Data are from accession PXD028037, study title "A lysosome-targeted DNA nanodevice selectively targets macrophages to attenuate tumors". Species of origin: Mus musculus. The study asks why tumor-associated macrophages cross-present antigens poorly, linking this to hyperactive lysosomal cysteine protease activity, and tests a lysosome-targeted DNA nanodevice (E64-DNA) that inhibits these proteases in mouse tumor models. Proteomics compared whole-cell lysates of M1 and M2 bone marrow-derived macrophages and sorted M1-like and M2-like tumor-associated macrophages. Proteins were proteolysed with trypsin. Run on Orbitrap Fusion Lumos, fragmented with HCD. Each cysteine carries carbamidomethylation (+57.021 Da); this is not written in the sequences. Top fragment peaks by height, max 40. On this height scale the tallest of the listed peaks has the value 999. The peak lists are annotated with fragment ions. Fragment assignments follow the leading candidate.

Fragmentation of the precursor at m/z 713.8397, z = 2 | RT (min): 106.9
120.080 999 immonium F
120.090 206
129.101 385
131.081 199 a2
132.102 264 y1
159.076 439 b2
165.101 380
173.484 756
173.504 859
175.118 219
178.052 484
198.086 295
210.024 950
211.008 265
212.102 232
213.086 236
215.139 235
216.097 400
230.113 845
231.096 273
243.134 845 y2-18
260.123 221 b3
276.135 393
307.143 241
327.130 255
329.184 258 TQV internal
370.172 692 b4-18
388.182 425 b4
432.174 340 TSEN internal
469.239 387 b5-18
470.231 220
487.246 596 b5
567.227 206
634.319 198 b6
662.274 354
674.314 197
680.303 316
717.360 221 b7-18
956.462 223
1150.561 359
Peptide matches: {"SATQVFTSENTEL": "99%"}
Monoisotopic mass: 1425.6624 Da; Mass error: +1.7 ppm; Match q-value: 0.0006; Taxon: Mus musculus